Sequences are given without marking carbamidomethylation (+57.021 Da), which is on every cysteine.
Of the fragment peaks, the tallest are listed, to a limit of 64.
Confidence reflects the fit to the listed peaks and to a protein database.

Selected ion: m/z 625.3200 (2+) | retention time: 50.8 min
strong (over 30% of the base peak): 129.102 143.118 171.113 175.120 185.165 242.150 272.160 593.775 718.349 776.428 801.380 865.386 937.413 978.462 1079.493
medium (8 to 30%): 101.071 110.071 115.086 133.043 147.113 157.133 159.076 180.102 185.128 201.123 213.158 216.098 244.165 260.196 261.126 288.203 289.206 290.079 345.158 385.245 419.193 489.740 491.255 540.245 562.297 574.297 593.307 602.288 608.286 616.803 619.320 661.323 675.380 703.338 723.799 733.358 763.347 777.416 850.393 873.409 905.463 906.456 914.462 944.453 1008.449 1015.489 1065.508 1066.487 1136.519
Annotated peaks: 159.076: b2 | 175.120: y1 | 244.165: a3 | 272.160: b3 | 385.245: b4 | 489.740: y10++ | 574.297: y6 | 616.803: prec-NH3++ | 661.323: y7 | 718.349: y8 | 733.358: b8 | 801.380: y9-CH4SO | 865.386: y9 | 978.462: y10
Proposed peptide: TGIIM(ox)GSGGPSTR - 90%
Modified residues: oxidation on M5 | Mass error: +9.8 ppm | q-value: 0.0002 | Stretches of unproven order: T1-G2, G9-T12

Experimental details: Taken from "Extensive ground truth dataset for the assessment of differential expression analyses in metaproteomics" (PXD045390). Cleavage enzyme: trypsin. Fragment spectra were generated by HCD and measured on Orbitrap Exploris 480.